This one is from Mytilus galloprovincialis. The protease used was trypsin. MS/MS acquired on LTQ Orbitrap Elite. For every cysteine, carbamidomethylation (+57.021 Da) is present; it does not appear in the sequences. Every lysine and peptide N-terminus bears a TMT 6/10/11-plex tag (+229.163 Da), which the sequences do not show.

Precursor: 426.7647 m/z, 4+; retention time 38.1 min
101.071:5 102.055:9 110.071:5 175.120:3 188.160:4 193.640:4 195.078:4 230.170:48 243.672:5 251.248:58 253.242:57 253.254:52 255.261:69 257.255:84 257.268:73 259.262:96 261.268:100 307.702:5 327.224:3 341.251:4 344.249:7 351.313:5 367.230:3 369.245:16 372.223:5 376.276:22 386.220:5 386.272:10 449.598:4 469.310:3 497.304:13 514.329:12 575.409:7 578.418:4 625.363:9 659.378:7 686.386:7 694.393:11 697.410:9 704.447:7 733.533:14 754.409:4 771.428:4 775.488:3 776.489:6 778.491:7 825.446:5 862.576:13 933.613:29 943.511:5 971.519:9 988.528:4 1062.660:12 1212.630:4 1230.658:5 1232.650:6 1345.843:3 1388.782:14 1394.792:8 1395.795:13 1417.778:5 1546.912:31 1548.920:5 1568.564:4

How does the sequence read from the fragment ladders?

The precursor ion at m/z 426.7647 carries charge 4+, so its neutral mass is 1703.030 Da.

y-ion series, C-terminus onward, starting at 19.018 (water plus a proton):
y1 376.276: +357.258 = K(+229.16)
y2 733.533: +357.257 = K(+229.16)
y3 862.576: +129.043 = E
y4 933.613: +71.037 = A
y5 1062.660: +129.047 = E
The last y ion falls 641.38 short of MH+, which corresponds to a gap that this step does not resolve

b series from the N-terminal end, starting value H+ (1.007):
b1 386.272: +385.265 = R with the terminal +229.16
b2 514.329: +128.057 = Q
b4 771.428: +257.099 = a gap, perhaps A + W, or C(+57.02) + P, or E + Q
b6 971.519: +200.091 = a gap, perhaps A + E
Mass difference, last b ion to MH+ minus H2O: 714.51 = maybe K(+229.16) + K(+229.16)

Given the precursor mass, the b ion at 514.329 and the y ion at 1062.660 break bonds that are 128.06 apart: Q

The matched peptide reads RQQEAEKK and has a calculated mass of 1703.030 Da.

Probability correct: 0.99
Marked peaks:
imm Q 101.071
imm E 102.055
b1++ 193.640
cleaved tag 230.170
y1 376.276
b4++ 386.220
b1 386.272
b2-NH3 497.304
b2 514.329
b3-NH3 625.363
y2 733.533
b4-NH3 754.409
b4 771.428
b5-NH3 825.446
y3 862.576
y4 933.613
a6 943.511
b6 971.519
y5 1062.660